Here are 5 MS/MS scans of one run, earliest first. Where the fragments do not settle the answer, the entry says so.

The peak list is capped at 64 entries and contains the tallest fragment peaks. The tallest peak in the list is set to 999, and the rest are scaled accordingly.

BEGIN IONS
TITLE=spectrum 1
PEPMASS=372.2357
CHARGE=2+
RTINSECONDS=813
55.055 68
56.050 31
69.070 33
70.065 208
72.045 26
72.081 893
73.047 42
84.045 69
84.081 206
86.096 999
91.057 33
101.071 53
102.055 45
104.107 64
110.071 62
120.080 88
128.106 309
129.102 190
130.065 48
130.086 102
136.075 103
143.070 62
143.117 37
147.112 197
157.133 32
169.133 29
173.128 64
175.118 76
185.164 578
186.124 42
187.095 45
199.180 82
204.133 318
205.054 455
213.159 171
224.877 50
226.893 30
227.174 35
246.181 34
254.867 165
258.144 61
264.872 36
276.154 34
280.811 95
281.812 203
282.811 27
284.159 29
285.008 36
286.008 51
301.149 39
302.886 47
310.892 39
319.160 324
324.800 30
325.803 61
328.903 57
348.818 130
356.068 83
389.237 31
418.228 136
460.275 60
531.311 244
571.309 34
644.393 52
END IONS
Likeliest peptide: VLLVDGK
Match probability: 95%
Also possible: none in contention
Error: -2.7 ppm | Share of listed intensity explained: 57% | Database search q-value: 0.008 | Protein's organism: Bos taurus | Stretches of unproven order: none
Explained peaks:
86.096 immonium L/I
72.081 immonium V
185.164 a2
319.160 y3
204.133 y2
531.311 y5
84.081 immonium K-NH3
147.112 y1
129.102 y1-H2O
213.159 b2
418.228 y4
130.086 y1-NH3
199.180 internal-LL-CO
644.393 y6
186.124 y2-H2O
301.149 y3-H2O
227.174 internal-LL

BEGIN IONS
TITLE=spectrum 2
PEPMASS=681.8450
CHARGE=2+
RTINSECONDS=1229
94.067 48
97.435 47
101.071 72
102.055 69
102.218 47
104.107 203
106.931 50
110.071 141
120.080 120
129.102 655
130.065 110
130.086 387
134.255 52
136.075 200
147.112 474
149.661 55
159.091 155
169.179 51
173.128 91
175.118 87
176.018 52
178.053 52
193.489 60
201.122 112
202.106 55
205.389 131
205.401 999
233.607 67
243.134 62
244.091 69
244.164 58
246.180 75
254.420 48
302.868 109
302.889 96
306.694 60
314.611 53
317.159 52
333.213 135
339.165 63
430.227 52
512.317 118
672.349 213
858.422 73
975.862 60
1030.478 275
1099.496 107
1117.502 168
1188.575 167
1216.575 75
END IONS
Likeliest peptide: RELIC(cam)WGDSVK
Match probability: 95%
Also possible: none in contention
Error: -0.5 ppm | Share of listed intensity explained: 47% | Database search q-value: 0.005 | Protein's organism: Mus musculus | Stretches of unproven order: R1-I4, G7-D8
Explained peaks:
129.102 y1-H2O
147.112 y1
130.086 y1-NH3
1030.478 b8
672.349 b5
1117.502 b9
1188.575 y10-H2O
159.091 immonium W
333.213 y3
512.317 b4
1099.496 b9-H2O
246.180 y2
1216.575 b10
858.422 b6
102.055 immonium E
430.227 y4-H2O

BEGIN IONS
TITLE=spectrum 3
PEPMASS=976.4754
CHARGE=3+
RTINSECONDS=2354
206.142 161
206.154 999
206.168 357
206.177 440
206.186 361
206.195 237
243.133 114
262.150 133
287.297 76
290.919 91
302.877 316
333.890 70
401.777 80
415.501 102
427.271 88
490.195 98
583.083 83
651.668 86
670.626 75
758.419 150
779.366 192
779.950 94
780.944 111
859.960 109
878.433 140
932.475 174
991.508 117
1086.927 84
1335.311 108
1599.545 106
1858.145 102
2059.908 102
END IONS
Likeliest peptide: no confident match

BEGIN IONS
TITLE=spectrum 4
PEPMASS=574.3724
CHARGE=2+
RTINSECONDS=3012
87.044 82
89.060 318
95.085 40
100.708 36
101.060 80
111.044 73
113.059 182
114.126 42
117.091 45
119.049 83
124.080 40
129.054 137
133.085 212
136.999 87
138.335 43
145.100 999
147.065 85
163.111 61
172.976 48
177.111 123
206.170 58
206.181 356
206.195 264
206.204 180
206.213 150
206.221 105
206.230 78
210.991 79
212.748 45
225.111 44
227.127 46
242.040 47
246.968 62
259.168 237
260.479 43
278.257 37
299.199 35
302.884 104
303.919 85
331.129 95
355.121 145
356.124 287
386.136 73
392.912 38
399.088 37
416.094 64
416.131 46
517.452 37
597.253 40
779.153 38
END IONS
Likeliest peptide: unidentified

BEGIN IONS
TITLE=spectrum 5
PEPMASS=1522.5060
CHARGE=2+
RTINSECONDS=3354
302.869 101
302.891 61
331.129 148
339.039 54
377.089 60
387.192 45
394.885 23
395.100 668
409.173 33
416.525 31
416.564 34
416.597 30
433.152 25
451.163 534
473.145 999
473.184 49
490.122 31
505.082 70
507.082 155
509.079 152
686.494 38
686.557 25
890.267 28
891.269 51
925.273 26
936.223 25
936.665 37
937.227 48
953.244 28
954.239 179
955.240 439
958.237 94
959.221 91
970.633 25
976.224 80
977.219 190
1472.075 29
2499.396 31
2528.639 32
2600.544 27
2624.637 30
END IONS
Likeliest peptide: none found

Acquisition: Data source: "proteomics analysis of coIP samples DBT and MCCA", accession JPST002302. Species of origin: Mus musculus. Recorded for this sample: treatment: anti-DBT antibody pull-down. Protein cleavage by trypsin. The measurements used Q Exactive as the mass spectrometer and HCD for fragmentation.